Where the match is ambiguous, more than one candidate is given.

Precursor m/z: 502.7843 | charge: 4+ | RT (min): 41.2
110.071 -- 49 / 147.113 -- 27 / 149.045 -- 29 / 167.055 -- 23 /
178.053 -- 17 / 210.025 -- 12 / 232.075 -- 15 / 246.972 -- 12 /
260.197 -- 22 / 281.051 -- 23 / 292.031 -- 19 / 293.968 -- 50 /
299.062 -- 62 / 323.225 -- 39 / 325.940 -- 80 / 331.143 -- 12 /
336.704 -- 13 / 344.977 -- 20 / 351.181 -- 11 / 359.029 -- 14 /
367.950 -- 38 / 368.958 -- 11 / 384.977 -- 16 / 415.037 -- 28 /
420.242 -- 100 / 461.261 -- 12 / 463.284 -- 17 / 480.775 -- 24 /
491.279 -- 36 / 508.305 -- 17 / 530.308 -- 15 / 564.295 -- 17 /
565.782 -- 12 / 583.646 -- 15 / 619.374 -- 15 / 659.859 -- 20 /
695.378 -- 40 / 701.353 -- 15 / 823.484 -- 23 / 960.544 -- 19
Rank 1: DAK[TMTpro]AC[Carbamidomethyl]VVHGSDLK[TMTpro]
Estimated confidence: 0.80
Precursor neutral mass: 2007.108 Da
Fragment annotation:
823.484 → y5
960.544 → y6
480.775 → y6^2
530.308 → y7^2
659.859 → y9^2
695.378 → y10^2
619.374 → b3
336.704 → b4-18^2
331.143 → internal-AC[Carbamidomethyl]V
110.071 → H immonium

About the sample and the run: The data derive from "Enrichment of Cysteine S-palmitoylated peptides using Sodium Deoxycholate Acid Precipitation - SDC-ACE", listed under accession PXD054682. Species in the dataset: Acyrthosiphon pisum and Mus musculus. Conditions of this sample: material: tissue membrane protein fraction (pooled TMT mix of six tissues); tmt channels: kidney, heart, brain, liver, brown adipose tissue, white adipose tissue (2 replicates each), tissue mixture; extract: SDC-ACE enriched de-palmitoylated peptides; method: TMTpro labelling, high pH RP fractionation, Orbitrap Exploris 480, HCD; fraction: high pH fraction 05. enzyme=trypsin. Ion dissociation was performed by HCD.